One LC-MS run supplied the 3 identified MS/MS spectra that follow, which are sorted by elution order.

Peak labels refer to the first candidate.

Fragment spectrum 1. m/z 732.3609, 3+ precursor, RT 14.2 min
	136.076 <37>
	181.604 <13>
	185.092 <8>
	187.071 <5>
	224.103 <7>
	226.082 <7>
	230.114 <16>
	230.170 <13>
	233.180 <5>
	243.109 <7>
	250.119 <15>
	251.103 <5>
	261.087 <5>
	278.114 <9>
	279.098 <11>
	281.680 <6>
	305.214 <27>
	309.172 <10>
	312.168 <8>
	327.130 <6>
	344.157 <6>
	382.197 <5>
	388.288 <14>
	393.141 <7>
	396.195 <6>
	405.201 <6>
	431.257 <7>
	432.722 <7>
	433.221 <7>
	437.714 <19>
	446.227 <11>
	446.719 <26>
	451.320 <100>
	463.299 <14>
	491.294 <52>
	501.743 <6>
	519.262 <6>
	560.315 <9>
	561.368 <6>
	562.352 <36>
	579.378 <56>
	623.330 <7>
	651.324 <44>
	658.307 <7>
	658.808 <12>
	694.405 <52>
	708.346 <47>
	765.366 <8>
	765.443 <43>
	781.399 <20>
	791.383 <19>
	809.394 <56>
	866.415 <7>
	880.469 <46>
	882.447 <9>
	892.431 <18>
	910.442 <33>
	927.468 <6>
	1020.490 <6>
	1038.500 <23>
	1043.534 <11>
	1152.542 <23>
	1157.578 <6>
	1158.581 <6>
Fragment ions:
mz,ion
136.08,imm(Y)
187.07,internal-DA
230.11,internal-TQ
243.11,internal-QN
250.12,internal-NY-CO
251.10,internal-YD-CO
278.11,internal-NY
279.10,internal-YD
281.68,y2-NH3 2+
305.21,intact tag
344.16,internal-TQN
393.14,internal-NYD
451.32,y1
463.30,a1
491.29,b1
561.37,y2-H2O
562.35,y2-NH3
579.38,y2
623.33,a2
651.32,b2
694.41,y3
708.35,b3
765.44,y4
781.40,a4
791.38,b4-H2O
809.39,b4
880.47,y5
882.45,a5
892.43,b5-H2O
910.44,b5
1020.49,b6-H2O
1038.50,b6
1043.53,y6
1152.54,b7
1157.58,y7
1158.58,y7 M+1
Proposed sequence: [+304.2071]-WC[+57.0215]GTTQNYDADQK[+304.2071]
P(correct): 99%

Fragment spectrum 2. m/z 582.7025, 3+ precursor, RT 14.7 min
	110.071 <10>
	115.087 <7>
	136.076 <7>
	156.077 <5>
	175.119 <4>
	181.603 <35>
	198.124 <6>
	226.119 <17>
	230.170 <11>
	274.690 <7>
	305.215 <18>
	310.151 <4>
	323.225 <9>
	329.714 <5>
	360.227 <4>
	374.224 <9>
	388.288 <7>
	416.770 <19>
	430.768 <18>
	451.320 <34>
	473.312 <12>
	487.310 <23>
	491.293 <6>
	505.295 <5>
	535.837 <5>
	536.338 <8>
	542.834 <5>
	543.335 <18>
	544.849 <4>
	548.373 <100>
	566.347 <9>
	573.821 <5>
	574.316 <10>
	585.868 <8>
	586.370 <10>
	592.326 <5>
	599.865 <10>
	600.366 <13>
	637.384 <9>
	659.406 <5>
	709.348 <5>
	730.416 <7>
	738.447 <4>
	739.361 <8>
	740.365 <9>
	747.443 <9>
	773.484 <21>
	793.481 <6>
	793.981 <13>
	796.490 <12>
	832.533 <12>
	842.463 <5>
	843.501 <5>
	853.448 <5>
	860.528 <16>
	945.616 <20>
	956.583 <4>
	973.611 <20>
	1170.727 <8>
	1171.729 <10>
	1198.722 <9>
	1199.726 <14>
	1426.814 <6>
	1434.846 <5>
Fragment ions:
mz,ion
198.12,internal-PQ-CO
226.12,internal-PQ
274.69,y2 2+
305.22,intact tag
374.22,b4 2+
430.77,b5 2+
451.32,y1
487.31,b6 2+
535.84,b7 2+
548.37,y2
599.87,b8 2+
600.37,b8 2+ M+1
659.41,y3-NH3
730.42,b4-NH3
747.44,b4
773.48,y4
832.53,a5
843.50,b5-NH3
860.53,b5
945.62,a6
956.58,b6-NH3
973.61,b6
1170.73,a8
1171.73,a8 M+1
1198.72,b8
Proposed sequence: [+304.2071]-RQSAILPQPK[+304.2071]
P(correct): 98%

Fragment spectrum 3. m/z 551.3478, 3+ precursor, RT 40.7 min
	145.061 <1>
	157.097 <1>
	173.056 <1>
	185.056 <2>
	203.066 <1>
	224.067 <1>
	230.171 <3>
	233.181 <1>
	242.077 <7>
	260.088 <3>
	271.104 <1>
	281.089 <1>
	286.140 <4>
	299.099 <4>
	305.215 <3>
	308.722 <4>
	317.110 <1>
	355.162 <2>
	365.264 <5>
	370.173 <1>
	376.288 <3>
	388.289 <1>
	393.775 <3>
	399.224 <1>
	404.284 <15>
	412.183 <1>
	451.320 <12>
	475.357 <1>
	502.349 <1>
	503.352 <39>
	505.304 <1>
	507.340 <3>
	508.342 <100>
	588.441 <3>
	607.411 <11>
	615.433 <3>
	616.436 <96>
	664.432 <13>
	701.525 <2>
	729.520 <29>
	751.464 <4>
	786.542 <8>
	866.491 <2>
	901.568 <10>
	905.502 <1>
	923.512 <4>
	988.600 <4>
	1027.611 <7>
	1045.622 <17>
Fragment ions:
mz,ion
145.06,internal-SG
157.10,internal-GV
173.06,internal-GD
185.06,internal-DS-H2O
203.07,internal-DS
242.08,internal-GDS-H2O
260.09,internal-GDS
286.14,internal-IGD
305.22,intact tag
317.11,internal-GDSG
376.29,a1
399.22,internal-LIGD
404.28,b1
451.32,y1
475.36,a2
503.35,b2
508.34,y2
588.44,a3
607.41,y3
616.44,b3
664.43,y4
701.53,a4
729.52,b4
751.46,y5
786.54,b5
866.49,y6
901.57,b6
905.50,y7-H2O
923.51,y7
988.60,b7
1027.61,b8-H2O
1045.62,b8
Proposed sequence: [+304.2071]-VVLIGDSGVGK[+304.2071]
P(correct): 99%

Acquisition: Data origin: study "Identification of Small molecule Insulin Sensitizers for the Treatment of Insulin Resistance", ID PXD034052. Taxon: Mus musculus. Sample conditions: multiplex: pooled TMTpro-16plex channels of mixed experimental conditions. Cleaved with trypsin. Acquired on Orbitrap Eclipse with HCD.